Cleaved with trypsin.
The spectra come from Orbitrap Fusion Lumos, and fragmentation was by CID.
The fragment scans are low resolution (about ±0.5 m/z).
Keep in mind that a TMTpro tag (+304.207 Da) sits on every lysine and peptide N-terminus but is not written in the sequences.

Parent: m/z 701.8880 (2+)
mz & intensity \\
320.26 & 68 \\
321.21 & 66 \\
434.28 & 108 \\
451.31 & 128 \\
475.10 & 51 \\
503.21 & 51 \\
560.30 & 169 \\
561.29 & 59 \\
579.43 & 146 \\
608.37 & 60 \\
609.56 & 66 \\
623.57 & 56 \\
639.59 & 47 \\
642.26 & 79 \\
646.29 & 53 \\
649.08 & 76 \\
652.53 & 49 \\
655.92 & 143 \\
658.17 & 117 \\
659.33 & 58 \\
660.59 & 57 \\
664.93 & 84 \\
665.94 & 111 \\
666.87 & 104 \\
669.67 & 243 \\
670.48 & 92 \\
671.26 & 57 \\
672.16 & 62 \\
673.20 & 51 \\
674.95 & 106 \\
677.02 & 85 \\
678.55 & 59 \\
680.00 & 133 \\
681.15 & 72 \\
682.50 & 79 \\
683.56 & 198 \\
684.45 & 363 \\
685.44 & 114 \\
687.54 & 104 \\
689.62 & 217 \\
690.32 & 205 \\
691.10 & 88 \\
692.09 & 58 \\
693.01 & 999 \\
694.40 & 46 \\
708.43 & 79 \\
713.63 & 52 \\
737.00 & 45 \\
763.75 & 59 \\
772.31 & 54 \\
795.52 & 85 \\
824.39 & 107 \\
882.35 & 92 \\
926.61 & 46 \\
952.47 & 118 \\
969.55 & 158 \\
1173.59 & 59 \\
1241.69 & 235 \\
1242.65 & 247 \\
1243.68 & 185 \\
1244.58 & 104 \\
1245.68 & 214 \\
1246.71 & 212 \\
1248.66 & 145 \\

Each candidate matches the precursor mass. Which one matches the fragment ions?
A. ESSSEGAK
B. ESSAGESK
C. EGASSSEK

A

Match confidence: 0.99
Labelled peaks: 451.31 is y1, 579.43 is y3, 708.43 is y4, 795.52 is y5, 882.35 is y6, 969.55 is y7, 434.28 is b1, 608.37 is b3, 824.39 is b5, 952.47 is b7, 503.21 is b2-H2O, 693.01 is precursor-H2O++